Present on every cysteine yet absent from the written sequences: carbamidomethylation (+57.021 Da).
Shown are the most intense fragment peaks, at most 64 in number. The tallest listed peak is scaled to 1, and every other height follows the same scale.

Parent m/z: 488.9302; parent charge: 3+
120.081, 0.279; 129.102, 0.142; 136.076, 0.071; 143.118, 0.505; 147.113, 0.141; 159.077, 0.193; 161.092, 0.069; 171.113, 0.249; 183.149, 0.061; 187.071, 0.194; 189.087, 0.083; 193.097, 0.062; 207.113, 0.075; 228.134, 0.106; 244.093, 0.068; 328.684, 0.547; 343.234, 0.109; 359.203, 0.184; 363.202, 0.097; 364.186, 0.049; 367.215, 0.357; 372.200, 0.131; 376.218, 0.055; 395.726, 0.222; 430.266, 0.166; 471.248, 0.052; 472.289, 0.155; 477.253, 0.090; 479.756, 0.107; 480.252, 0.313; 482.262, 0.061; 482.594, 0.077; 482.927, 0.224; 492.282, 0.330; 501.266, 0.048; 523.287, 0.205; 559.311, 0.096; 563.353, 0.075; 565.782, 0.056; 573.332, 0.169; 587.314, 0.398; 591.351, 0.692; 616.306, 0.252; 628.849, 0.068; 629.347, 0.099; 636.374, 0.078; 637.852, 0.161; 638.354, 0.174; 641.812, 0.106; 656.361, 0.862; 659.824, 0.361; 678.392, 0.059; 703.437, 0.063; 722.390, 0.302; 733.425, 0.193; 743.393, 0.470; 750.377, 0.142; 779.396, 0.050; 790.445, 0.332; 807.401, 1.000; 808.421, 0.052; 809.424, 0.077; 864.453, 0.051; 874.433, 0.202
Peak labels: y1-H2O 129.10, immonium Y 136.08, y1 147.11, y6 2+ 328.68, y3 343.23, int(SYI) 364.19, y7 2+ 372.20, y4 430.27, parent-H2O 3+ 482.93, b4 492.28, y5 559.31, a5 563.35, b5 591.35, y6-H2O 638.35, y6 656.36, b6 722.39, y7 743.39, b7 809.42, y8 874.43
Sequences that fit:
#1 KSYIVMSPESPVK [firm]
Modified residues: none
Formula: C66H109N15O20S
Calculated mass: 1463.7694 Da
Share of listed intensity explained: 39%
Bond coverage: 8 of 12

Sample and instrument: Recorded for this sample: run type: standard. Fragmentation = HCD. Source: synthetic peptides.